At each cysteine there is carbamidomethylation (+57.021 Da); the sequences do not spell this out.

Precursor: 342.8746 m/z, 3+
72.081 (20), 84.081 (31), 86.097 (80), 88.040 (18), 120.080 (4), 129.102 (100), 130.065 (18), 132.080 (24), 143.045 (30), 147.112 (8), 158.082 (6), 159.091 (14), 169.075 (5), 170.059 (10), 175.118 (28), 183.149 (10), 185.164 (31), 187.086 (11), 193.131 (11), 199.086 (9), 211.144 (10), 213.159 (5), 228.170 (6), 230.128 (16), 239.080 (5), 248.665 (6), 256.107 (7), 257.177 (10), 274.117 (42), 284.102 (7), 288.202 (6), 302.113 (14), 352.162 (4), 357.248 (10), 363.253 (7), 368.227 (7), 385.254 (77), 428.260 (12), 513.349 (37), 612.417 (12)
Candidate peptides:
1) DWLVKPIR | 99%
Matched intensity: 64%
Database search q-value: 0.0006
Measured neutral mass: 1025.602 Da
Fragment annotation:
mz,ion
72.081,imm. V
84.081,imm. K-NH3
86.097,imm. L/I
88.040,a1
159.091,imm. W
175.118,y1
183.149,int PI-CO
185.164,int LV-CO
193.131,y3 2+
211.144,int PI
213.159,int LV
228.170,int VK
248.665,y4-NH3 2+
257.177,y4 2+
274.117,a2
284.102,b2-H2O
288.202,y2
302.113,b2
363.253,y6 2+
368.227,y3-NH3
385.254,y3
513.349,y4
612.417,y5

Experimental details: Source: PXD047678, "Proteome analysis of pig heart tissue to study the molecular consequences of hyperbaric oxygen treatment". The sample under study is from Sus scrofa domesticus. The study asks whether oxygen availability controls OXPHOS enzyme assembly and activity in subsarcolemmal and interfibrillar cardiac mitochondria. Piglets were ventilated under normobaric (control) or hyperbaric hyperoxic (HBO) conditions for 240 min. This dataset is a full tissue proteome of heart tissue, split into a Triton-insoluble myofilament pellet and a soluble supernatant, used to check for general tissue remodeling. Protease used: trypsin. MS/MS on Q Exactive, fragmentation by HCD.